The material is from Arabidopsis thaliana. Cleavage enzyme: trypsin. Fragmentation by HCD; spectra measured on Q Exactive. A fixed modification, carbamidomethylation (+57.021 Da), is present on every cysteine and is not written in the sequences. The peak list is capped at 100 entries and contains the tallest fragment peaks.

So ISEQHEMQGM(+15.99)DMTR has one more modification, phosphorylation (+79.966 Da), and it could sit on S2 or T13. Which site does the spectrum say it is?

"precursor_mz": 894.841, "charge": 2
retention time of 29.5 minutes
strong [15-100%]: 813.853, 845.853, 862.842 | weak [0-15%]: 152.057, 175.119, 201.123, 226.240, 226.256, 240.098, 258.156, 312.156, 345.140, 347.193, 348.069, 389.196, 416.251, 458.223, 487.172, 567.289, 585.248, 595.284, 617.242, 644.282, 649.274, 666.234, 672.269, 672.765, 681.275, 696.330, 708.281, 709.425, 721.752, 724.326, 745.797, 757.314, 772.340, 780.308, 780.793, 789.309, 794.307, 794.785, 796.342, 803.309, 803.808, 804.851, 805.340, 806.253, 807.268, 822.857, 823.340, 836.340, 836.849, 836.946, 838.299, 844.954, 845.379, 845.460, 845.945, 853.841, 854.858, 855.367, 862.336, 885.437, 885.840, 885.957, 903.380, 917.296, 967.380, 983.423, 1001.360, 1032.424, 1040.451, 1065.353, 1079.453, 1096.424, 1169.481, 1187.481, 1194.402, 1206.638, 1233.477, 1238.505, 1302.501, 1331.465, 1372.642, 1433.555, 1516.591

The site that agrees with b5 at 595.284, b6 at 724.326 and b7 at 855.367 is T13 and not S2. The modification is on T13: ISEQHEMQGM(+15.99)DMT(+79.97)R.

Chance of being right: 99%
Annotation: 175.119 = y1 +R, 487.172 = y3 +MT(+79.97), 806.253 = y6 +GM(+15.99)D, 1065.353 = y8 +MQ, 1194.402 = y9 +E, 1331.465 = y10 +H, 666.234 = y10++, 794.785 = y12++ +EQ, 838.299 = y13++ +S, 201.123 = b2 +IS, 458.223 = b4 +EQ, 595.284 = b5 +H, 724.326 = b6 +E, 855.367 = b7 +M, 983.423 = b8 +Q, 1040.451 = b9 +G, 1187.481 = b10 +M(+15.99), 1302.501 = b11 +D, 1433.555 = b12 +M, 258.156 = y2-H3PO4, 389.196 = y3-H3PO4, 708.281 = y6-H3PO4, 836.340 = y7-H3PO4, 917.296 = y7-NH3, 967.380 = y8-H3PO4, 1001.360 = y8-CH4SO, 1096.424 = y9-H3PO4, 1233.477 = y10-H3PO4, 617.242 = y10-H3PO4++, 681.275 = y11-H3PO4++, 721.752 = y11-NH3++, 745.797 = y12-H3PO4++, 789.309 = y13-H3PO4++, 312.156 = b3-H2O, 1169.481 = b10-H2O, 585.248 = b10-H2O++, 1238.505 = b11-CH4SO, 1516.591 = b13-H3PO4, 567.289 = a5, 696.330 = a6, 845.853 = precursor-H3PO4++, 862.842 = precursor-CH4SO++, 885.840 = precursor-H2O++, 345.140 = SEQ internal